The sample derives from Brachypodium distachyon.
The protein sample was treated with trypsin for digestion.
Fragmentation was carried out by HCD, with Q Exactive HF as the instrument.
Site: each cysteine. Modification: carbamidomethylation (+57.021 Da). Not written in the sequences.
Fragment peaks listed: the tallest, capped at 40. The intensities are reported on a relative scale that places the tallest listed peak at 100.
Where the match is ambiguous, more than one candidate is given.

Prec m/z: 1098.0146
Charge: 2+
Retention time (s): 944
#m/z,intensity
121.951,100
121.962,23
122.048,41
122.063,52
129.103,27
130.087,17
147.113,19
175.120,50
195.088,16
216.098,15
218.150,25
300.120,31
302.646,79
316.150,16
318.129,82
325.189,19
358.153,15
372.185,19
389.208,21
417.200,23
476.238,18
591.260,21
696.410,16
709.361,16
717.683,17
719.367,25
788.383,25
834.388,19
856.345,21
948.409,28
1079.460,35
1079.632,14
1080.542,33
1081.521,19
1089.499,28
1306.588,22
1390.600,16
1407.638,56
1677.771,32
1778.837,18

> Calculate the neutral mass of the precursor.
Evaluating 2 × (m/z − 1.00728) gives 2194.015 Da.

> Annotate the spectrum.
129.10 y1-18; 130.09 y1-17; 147.11 y1; 216.10 internal TN; 218.15 y2; 300.12 b3-18; 316.15 internal TDV; 318.13 b3; 372.19 internal VTGN; 417.20 b4; 476.24 y4; 591.26 y5; 719.37 y6; 788.38 b8; 834.39 y7; 948.41 y8; 1079.46 y9; 1089.50 precursor-17(2+); 1306.59 y11; 1390.60 y12-17; 1407.64 y12; 1677.77 y15; 1778.84 y16

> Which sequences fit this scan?
TTDVTGNVTNIMNDKDEEAK
Estimated confidence: 99%

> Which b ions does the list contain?
b3, b4 and b8.